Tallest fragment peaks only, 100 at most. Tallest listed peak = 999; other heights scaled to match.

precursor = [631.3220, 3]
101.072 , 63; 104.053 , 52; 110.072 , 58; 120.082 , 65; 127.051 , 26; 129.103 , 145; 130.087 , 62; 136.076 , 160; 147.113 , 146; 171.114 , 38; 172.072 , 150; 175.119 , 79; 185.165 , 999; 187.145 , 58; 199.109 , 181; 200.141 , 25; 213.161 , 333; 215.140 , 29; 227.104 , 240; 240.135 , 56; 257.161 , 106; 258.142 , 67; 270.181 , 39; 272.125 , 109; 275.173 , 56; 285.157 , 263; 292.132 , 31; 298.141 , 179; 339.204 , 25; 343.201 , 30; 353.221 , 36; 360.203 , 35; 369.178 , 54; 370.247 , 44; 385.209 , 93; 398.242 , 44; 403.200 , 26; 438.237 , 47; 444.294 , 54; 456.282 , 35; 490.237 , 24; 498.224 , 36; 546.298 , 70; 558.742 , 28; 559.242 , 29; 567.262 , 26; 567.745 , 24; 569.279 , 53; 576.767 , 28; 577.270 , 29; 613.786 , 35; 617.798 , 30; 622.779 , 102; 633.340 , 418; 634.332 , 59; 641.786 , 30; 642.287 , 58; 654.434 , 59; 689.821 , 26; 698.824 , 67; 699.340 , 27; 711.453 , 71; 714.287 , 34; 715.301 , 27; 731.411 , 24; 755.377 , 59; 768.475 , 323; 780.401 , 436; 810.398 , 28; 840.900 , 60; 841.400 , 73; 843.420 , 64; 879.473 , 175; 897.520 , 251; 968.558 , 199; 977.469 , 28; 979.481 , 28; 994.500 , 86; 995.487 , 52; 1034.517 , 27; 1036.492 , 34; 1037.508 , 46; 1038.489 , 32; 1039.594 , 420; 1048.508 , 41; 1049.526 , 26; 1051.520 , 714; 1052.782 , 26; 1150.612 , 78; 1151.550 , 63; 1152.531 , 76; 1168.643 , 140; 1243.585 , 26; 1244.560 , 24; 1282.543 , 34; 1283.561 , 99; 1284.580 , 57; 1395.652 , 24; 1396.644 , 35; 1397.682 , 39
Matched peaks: y1 +K (147.11), y2 +Q (275.17), y3 +Y (438.24), y4 +M (569.28), y6 +SV (755.38), y8 +HS (979.48), y8^2 (490.24), y9 +G (1036.49), y11 +MD (1282.54), y11^2 (641.79), y12 +L (1395.65), b2 +VL (213.16), b3 +G (270.18), y1-H2O (129.10), y1-NH3 (130.09), y2-H2O (257.16), y2-NH3 (258.14), y10-H2O^2 (567.26), y10-NH3^2 (567.75), y12-NH3^2 (689.82), a2 (185.17), internal LGN (285.16), internal LGNL (398.24), imm(Q) (101.07), imm(M) (104.05), imm(H) (110.07), imm(Y) (136.08), y12 M+1 (1396.64)
Sequences that fit:
1. VLGNLLMDGHSSVMYQK | 0.99
Molecular formula: C82H134N22O25S2
Monoisotopic mass: 1890.9332 Da
Precursor mass error: +5.8 ppm
Share of listed intensity explained: 31%
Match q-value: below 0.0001
Protein: Presequence protease, mitochondrial (CYM1, P32898)
Residues: 323-339
Residues whose order the peaks leave open: V1-L2, N4-L5, M7-D8, H10-S11, S12-V13

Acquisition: The origin of the sample is Saccharomyces cerevisiae. The enzyme used for digestion was trypsin. Acquired with HCD fragmentation.